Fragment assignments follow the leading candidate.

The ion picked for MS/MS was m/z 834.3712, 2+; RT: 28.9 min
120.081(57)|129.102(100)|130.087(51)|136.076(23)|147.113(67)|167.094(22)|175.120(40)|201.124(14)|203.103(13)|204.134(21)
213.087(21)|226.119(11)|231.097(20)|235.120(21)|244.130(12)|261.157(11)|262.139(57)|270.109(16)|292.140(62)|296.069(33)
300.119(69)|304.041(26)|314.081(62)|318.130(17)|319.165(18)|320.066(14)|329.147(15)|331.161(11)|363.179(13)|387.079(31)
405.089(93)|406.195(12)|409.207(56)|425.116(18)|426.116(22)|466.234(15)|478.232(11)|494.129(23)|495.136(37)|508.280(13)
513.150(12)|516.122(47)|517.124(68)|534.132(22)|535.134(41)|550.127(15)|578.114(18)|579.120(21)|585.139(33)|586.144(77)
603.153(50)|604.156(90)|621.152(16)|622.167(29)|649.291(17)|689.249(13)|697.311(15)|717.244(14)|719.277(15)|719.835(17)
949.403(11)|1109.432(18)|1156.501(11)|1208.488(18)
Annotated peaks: y1 147.11 | y2 319.17 | y3 406.20 | y5 649.29 | y8 949.40 | y9 1109.43 | y10 1208.49 | b2 203.10 | y1-H2O 129.10 | y1-NH3 130.09 | b4-H2O 329.15
Match: TTGSIVC(cam)GQDGWSD(cam)K
How sure: outside chance
Measured neutral mass: 1666.728 Da

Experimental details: Enzyme used for proteolysis: trypsin. MS2 spectra: HCD, acquired on Q Exactive HF.